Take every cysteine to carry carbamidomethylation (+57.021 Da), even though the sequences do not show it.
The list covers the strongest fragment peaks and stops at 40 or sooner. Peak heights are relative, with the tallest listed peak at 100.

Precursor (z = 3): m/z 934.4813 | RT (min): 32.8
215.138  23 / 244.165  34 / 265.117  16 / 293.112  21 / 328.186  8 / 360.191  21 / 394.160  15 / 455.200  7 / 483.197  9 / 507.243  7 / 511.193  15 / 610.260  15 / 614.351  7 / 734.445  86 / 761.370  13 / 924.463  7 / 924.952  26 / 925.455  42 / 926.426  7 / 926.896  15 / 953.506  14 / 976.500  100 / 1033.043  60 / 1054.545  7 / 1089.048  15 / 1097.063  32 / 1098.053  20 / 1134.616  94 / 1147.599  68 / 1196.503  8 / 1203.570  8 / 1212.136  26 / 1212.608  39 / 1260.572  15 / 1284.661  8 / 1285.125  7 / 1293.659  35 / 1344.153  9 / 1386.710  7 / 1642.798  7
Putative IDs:
1. ITYETQISPRPQPESVSCILQEPK with an M+1 precursor 90%
Formula: C122H198N32O41S
Calculated mass: 2799.4113 Da
Intensity explained: 52%
Bond coverage: 10 of 23
Protein match: Inhibitor of nuclear factor kappa-B kinase subunit beta (IKBKB, O14920)
Residues: 395-418
Organism: Homo sapiens
Neutral mass: 2800.422 Da (M+1 peak)
Stretches of unproven order: S8-Q12, P13-I19, L20-E22, P23-K24
Fragment ions:
  976.500 y17^2+
  1147.599 y20^2+
  1033.043 y18^2+
  1293.659 y22^2+
  244.165 y2
  1097.063 y19^2+
  1212.136 y21^2+
  215.138 b2
  360.191 b3-H2O
  293.112 int(YE)
  265.117 int(TY)
  394.160 int(TYE)
  1344.153 y23^2+
  1284.661 y22-H2O^2+
  1285.125 y22-NH3^2+
  1386.710 y12
  924.463 y16-NH3^2+
  614.351 y5
  507.243 b4

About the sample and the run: The biological material was derived from Homo sapiens. Cells lysed in 8 M urea, 50 mM NH4HCO3 and 5 mM IAA; sequential Lys-C/trypsin in-solution digestion; C18 Sep-Pak cleanup; 24 fractions; LC-MS/MS on Q Exactive; Mascot search against Swiss-Prot. Experimental condition: run type: fraction series; strain: MHCC97H; material: cells; health: hepatocellular carcinoma; method: Q Exactive, data-dependent LC-MS/MS; fraction: fraction 6. Fragmentation used: HCD.